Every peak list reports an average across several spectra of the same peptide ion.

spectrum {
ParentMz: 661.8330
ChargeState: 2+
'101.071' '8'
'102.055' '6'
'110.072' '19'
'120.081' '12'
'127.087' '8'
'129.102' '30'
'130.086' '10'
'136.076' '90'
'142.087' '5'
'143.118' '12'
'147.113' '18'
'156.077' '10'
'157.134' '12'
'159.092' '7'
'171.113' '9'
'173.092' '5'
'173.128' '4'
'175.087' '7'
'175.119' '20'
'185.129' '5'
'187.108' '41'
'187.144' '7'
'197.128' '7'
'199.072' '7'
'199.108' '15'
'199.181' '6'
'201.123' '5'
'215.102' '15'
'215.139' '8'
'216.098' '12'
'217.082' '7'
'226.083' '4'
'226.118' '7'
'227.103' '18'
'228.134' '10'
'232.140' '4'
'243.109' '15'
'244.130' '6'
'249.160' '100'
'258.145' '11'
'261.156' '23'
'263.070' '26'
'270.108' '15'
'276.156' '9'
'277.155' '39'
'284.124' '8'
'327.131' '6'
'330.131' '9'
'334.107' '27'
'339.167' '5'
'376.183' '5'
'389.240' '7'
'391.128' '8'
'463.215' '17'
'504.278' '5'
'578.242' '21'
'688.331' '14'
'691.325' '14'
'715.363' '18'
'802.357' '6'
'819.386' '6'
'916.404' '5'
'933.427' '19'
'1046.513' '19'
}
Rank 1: YIINQIDSDNK - 99%
Calculated mass: 1321.6514 Da; Intensity explained: 50%; Bonds covered: 9 of 10; From protein: Outer membrane porin F (ompF, P02931); Species: Escherichia coli; Order taken from the database: Y1-I2
Ion assignments: [(147.113, "y1"), (261.156, "y2"), (376.183, "y3"), (463.215, "y4"), (578.242, "y5"), (691.325, "y6"), (819.386, "y7"), (933.427, "y8"), (1046.513, "y9"), (277.155, "b2"), (504.278, "b4"), (129.102, "y1-H2O"), (130.086, "y1-NH3"), (244.130, "y2-NH3"), (802.357, "y7-NH3"), (916.404, "y8-NH3"), (249.160, "a2"), (228.134, "internal IN"), (243.109, "internal NQ"), (101.071, "immonium Q"), (136.076, "immonium Y")]

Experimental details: Species: Escherichia coli. The spectra were recorded with HCD fragmentation.